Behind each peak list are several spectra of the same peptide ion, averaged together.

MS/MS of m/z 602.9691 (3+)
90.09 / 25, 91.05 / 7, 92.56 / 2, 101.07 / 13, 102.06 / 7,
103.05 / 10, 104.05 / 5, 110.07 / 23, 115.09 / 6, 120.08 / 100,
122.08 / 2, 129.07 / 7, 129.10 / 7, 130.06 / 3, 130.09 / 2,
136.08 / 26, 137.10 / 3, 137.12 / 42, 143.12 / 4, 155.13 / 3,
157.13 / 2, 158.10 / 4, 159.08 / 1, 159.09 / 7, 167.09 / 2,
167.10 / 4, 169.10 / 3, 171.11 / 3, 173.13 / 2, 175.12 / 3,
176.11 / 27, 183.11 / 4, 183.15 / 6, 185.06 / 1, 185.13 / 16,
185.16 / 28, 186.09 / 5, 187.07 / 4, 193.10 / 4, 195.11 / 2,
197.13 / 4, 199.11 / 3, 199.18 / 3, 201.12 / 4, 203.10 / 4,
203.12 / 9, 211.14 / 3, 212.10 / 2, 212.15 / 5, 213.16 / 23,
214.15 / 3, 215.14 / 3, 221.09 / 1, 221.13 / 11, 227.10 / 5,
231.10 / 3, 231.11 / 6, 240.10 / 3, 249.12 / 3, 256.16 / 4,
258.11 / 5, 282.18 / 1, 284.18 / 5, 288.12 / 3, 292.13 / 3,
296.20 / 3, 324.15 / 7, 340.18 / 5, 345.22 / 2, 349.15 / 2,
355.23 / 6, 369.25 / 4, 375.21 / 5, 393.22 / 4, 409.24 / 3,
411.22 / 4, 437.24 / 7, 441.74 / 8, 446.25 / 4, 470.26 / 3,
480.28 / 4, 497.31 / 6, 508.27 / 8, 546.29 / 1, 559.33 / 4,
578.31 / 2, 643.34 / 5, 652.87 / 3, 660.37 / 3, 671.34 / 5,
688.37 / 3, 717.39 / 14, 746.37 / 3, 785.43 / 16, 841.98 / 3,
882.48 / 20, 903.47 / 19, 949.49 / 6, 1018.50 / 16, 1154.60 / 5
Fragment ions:
- y1+, 185.13
- y2+, 256.16
- y3+, 369.25
- y4+, 497.31
- y5+, 660.37
- y6+, 717.39
- y7+, 903.47
- y8+, 1018.50
- y9+, 1154.60
- b2+, 249.12
- y4-NH3+, 480.28
- y5-NH3+, 643.34
- b2-H2O+, 231.11
- a2+, 221.13
- int. EGA-H2O, 240.10
- int. EGA, 258.11
- int. TEG, 288.12
- int. GYQ, 349.15
- imm(Q), 101.07
- imm(E), 102.06
- imm(F), 120.08
- imm(Y), 136.08
- imm(W), 159.09
Matches:
* FTEGAFK(+8.01)DWGYQLAR(+10.01), secure
Modifications: a heavy SILAC label on K7 and a heavy SILAC label on R15
Elemental formula: C72[13C]12H117N15[15N]6O23
Monoisotopic mass: 1805.8856 Da
Matched intensity: 37%
Bonds covered: 10 of 14
Source protein: Isocitrate dehydrogenase [NADP] (icd, P08200)
Residues: 236-250
Residues the ladder does not order: F1-T2, E3-F6

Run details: The sample material stems from Escherichia coli. MS/MS fragmentation: HCD.